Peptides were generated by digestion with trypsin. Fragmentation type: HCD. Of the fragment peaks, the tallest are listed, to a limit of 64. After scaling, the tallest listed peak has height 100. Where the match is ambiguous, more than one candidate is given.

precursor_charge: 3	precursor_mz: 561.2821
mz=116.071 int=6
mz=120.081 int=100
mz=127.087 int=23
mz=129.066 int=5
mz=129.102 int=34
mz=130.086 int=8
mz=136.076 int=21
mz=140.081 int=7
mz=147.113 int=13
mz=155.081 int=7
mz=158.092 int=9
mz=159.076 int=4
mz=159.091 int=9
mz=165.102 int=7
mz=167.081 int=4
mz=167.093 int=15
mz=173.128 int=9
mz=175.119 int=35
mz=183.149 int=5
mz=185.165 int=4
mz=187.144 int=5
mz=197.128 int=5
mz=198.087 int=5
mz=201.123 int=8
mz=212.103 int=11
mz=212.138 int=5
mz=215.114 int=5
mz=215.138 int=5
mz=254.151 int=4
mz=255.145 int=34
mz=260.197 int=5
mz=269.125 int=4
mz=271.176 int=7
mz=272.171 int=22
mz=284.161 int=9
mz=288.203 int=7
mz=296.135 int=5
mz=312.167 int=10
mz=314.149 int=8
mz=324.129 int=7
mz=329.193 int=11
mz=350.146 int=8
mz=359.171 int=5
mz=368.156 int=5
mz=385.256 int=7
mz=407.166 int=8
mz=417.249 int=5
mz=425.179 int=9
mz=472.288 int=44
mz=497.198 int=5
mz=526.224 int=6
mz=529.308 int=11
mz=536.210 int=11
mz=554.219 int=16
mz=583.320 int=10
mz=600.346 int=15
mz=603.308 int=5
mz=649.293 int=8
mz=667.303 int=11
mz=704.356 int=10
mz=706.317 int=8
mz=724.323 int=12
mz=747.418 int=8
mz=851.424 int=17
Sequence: (+57.02)-ETHELGPNFQSLPR
Match confidence: very low
Not ruled out: ETH(+57.02)ELGPNFQSLPR - very low; ETHE(+57.02)LGPNFQSLPR - very low; E(+57.02)THELGPNFQSLPR - very low
Precursor neutral mass: 1680.824 Da
Annotation, taking the likeliest candidate: {"y1 +R": 175.119, "y2 +P": 272.171, "y3 +L": 385.256, "y4 +S": 472.288, "y5 +Q": 600.346, "y6 +F": 747.418, "b3 +(+57.02)-ETH": 425.179, "b4 +E": 554.219, "b5 +L": 667.303, "b6 +G": 724.323, "b11^2": 649.293, "y1-NH3": 158.092, "y2-NH3": 255.145, "y5-NH3": 583.320, "b3-H2O": 407.166, "b4-H2O": 536.210, "b6-H2O": 706.317, "a1": 159.076, "a4": 526.224, "int GP-CO": 127.087, "int GP": 155.081, "int SL-CO": 173.128, "int SL": 201.123, "int PN": 212.103, "int GPN": 269.125, "int THE-H2O": 350.146, "int PNF": 359.171, "int THE": 368.156, "immonium F": 120.081}